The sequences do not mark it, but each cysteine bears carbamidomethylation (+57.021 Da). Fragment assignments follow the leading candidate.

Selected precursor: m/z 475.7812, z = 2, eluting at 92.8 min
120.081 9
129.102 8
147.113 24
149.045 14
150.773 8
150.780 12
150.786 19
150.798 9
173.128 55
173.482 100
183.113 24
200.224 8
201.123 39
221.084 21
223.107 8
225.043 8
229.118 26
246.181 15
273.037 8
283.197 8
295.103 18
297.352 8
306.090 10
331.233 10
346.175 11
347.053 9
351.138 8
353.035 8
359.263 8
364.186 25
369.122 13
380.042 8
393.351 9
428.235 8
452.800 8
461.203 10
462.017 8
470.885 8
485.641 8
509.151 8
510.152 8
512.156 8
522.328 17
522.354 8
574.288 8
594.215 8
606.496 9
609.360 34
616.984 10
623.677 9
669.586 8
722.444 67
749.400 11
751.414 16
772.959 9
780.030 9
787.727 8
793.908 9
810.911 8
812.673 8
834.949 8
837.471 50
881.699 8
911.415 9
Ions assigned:
* 147.113 = y1 +K
* 246.181 = y2 +V
* 359.263 = y3 +L
* 522.328 = y4 +Y
* 609.360 = y5 +S
* 722.444 = y6 +L
* 837.471 = y7 +D
* 229.118 = b2 +LD
* 129.102 = y1-18
* 574.288 = b5-18
* 201.123 = a2
* 346.175 = int LSY-18
* 364.186 = int LSY
Likeliest peptide: LDLSYLVK (near certain)
Modifications: none | Theoretical neutral mass: 949.5484 Da | Error: -0.6 ppm | Protein: Uncharacterized protein (CHLRE_01g004000v5, A0A2K3E4X3) | Protein's organism: Chlamydomonas reinhardtii | Order not shown by the fragments: none

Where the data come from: Sample organism: Chlamydomonas reinhardtii. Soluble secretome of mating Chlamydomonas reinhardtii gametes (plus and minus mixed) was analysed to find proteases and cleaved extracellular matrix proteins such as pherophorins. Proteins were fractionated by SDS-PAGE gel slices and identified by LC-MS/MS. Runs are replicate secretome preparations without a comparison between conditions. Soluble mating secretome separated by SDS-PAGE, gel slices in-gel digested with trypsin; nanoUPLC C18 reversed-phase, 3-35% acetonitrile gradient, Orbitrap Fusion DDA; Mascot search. Sample details: material: soluble secretome of mating gametes; extract: SDS-PAGE gel slice, tryptic digest. Enzyme used for proteolysis: trypsin. The instrument in this experiment was Orbitrap Fusion; ions were fragmented by HCD.